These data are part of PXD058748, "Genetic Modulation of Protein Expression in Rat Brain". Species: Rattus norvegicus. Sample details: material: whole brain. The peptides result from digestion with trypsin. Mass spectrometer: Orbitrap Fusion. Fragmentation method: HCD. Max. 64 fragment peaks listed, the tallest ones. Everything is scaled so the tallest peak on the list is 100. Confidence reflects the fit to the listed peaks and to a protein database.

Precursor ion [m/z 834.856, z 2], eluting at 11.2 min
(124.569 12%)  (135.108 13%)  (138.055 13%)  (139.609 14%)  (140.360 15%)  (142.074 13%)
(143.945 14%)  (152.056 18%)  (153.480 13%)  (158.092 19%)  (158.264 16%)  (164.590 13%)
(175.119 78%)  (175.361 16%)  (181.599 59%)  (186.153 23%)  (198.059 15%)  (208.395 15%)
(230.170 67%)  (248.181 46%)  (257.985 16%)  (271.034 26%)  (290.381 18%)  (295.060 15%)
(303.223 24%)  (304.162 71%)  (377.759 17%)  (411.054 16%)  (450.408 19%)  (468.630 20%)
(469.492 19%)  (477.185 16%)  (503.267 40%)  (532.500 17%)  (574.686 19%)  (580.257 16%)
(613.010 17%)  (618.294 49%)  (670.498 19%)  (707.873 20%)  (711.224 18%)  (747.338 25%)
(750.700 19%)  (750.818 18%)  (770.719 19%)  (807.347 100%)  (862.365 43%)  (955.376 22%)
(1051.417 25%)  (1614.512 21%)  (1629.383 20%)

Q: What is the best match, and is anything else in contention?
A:
1) (tmt)-TGDDEDGSTEEER 0.99

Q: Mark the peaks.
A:
* 175.119 = y1 +R
* 304.162 = y2 +E
* 807.347 = y7
* 1051.417 = y9 +ED
* 503.267 = b3 +(tmt)-TGD
* 618.294 = b4 +D
* 747.338 = b5 +E
* 862.365 = b6 +D
* 158.092 = y1-NH3
* 303.223 = a1
* 230.170 = intact tag

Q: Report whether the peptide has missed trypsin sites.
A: Missed sites: 0.

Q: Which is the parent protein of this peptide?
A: Otoferlin (Otof, Q9ERC5), residues 1432 to 1444 (shared; other genes: 1).

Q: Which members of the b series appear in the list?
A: b3, b4, b5 and b6.